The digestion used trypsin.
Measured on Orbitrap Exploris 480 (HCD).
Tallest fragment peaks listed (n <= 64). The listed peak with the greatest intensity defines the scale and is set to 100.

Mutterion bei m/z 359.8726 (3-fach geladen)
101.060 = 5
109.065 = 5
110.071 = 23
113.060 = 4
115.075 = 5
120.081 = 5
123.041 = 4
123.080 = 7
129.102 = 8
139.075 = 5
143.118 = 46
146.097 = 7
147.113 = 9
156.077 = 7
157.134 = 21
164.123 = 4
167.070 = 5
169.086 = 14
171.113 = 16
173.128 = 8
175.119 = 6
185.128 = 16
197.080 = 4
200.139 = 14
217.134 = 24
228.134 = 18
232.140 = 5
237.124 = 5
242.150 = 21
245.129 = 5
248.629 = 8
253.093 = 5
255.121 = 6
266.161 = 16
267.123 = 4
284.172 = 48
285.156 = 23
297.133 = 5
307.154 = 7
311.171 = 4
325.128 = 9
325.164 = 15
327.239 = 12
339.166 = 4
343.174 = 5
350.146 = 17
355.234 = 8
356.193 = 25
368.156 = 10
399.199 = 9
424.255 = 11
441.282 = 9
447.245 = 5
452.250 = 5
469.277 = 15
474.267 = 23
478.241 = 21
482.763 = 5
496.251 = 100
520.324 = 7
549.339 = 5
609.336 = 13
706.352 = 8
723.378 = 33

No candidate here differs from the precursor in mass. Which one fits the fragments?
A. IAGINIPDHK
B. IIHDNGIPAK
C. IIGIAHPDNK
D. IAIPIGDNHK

Which one? A, IAGINIPDHK.

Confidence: 99%
Peak identities:
y1: 147.113
y2: 284.172
y3: 399.199
y4: 496.251
y4++: 248.629
y5: 609.336
y6: 723.378
y8++: 447.245
y9++: 482.763
b2: 185.128
b3: 242.150
b4: 355.234
b5: 469.277
y1-H2O: 129.102
y2-H2O: 266.161
y4-H2O: 478.241
y6-NH3: 706.352
b5-NH3: 452.250
a2: 157.134
a4: 327.239
a5: 441.282
internal-GI-CO: 143.118
internal-GI: 171.113
internal-IN-CO: 200.139
internal-IN: 228.134
internal-DH: 253.093
internal-GIN: 285.156
internal-PDH: 350.146
internal-AGIN: 356.193
imm(H): 110.071